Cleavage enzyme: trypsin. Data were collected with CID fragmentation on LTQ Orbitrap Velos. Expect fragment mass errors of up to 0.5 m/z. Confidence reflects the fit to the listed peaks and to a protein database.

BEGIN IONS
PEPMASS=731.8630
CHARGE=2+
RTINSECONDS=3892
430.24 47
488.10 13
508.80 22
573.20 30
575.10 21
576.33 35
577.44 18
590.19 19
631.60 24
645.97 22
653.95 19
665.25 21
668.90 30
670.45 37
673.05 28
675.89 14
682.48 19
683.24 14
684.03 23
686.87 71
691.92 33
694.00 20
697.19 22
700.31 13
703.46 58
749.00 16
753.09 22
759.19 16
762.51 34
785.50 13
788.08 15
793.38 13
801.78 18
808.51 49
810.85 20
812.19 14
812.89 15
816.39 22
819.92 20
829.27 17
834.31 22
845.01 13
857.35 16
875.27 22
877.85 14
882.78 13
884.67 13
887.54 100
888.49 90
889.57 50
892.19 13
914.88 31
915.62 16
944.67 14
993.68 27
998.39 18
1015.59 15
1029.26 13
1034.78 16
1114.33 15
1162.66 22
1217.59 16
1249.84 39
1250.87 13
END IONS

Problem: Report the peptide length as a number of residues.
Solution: The peptide is 14 residues long.

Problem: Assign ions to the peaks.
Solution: 703.46 (y7); 887.54 (y9 +PS); 1015.59 (y10 +Q); 1162.66 (y11 +F); 1249.84 (y12 +S); 576.33 (b5); 1217.59 (b12); 430.24 (b4-H2O); 1250.87 (y12 13C)

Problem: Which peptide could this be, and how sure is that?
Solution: NVSFQPSDVGGEVK
Match confidence: near certain, 99%